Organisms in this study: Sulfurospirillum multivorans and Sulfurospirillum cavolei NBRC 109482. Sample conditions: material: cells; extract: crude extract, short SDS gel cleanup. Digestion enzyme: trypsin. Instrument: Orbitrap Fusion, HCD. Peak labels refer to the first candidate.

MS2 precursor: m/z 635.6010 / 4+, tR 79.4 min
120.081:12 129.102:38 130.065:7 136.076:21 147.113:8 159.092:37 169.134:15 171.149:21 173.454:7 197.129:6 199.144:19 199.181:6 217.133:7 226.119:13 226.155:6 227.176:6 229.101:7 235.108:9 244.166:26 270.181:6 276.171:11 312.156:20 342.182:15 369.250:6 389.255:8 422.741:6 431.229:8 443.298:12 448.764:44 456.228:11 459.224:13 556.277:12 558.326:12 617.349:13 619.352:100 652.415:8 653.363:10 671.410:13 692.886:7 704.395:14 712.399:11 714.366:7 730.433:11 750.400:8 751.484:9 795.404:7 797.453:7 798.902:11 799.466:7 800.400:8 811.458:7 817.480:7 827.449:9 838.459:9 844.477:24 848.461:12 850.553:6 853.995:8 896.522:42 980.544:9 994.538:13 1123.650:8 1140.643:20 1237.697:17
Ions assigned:
147.113  y1
244.166  y2
443.298  y4
558.326  y5
671.410  y6
799.466  y7
896.522  y8
448.764  y8²⁺
1140.643  y10
1237.697  y11
619.352  y11²⁺
692.886  y12²⁺
750.400  y13²⁺
848.461  y15²⁺
276.171  b2
389.255  b3
617.349  b5
730.433  b6
844.477  b7
422.741  b7²⁺
129.102  y1-H2O
226.155  y2-H2O
827.449  b7-NH3
169.134  internal-PV-CO
197.129  internal-PV
226.119  internal-PQ
229.101  internal-PM
312.156  internal-PVD
342.182  internal-FPP
456.228  internal-PMLN
459.224  internal-PVDF
556.277  internal-PVDFP
653.363  internal-PQIDAK
120.081  imm F
Top hit: FKLPMLNPVDFPPFPQIDAKPK 99%
PTMs: none
Molecular formula: C123H187N27O29S
Calculated mass: 2538.3709 Da
Backbone bonds with an ion: 16 of 21
From protein: Beta sliding clamp (dnaN, A0AA86AKS2)
Observed mass: 2538.375 Da